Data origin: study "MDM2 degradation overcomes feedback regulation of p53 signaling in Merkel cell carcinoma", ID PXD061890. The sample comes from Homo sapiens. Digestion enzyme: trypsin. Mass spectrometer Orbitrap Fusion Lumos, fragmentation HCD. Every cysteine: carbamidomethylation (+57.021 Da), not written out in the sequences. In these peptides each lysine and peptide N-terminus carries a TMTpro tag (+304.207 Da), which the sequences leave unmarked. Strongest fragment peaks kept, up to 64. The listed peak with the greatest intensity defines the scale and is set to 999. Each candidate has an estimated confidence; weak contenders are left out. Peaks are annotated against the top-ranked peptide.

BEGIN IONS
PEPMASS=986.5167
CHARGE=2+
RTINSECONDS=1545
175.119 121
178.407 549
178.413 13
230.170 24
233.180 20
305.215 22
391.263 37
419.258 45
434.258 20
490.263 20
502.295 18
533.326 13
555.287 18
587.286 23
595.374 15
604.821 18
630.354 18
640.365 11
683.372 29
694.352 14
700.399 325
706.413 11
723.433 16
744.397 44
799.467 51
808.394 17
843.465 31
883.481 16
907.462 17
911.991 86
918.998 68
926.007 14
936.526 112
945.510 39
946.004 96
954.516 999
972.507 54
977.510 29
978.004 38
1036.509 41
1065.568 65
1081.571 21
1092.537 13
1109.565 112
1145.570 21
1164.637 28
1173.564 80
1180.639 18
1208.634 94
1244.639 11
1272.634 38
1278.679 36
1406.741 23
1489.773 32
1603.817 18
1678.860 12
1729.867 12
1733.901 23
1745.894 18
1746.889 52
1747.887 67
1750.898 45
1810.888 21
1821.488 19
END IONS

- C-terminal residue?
  Arginine, R.

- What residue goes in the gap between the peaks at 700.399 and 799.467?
  Measured gap 99.068 versus residue mass 99.068: a match to valine (V).

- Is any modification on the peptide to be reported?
  Yes, this peptide carries oxidation on M2.

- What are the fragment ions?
  y_1 175.119
whole tag 305.215
a_1 391.263
b_1 419.258
y_4 490.263
b_2-CH4SO 502.295
b_7 2+ 587.286
b_3-CH4SO 630.354
y_6-NH3 683.372
b_3 694.352
y_6 700.399
b_4-CH4SO 744.397
y_7 799.467
b_4 808.394
b_5-CH4SO 843.465
b_5 907.462
y_8 936.526
p-CH4SO 2+ 954.516
b_6-CH4SO 972.507
p-H2O 2+ 977.510
p-NH3 2+ 978.004
b_6 1036.509
y_9 1065.568
b_7-CH4SO 1109.565
a_7 1145.570
y_10 1164.637
b_7 1173.564
b_8-CH4SO 1208.634
a_8 1244.639
b_8 1272.634
y_11 1278.679
y_12 1406.741
y_13-CH4SO 1489.773

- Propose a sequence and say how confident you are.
  NM(+15.99)QNVEHVPLSLDR
ID confidence: 99%

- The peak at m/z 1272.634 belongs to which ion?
  The ion observed at m/z 1272.634 is b_8. It represents the first 8 residues (NMQNVEHV), charge 1+.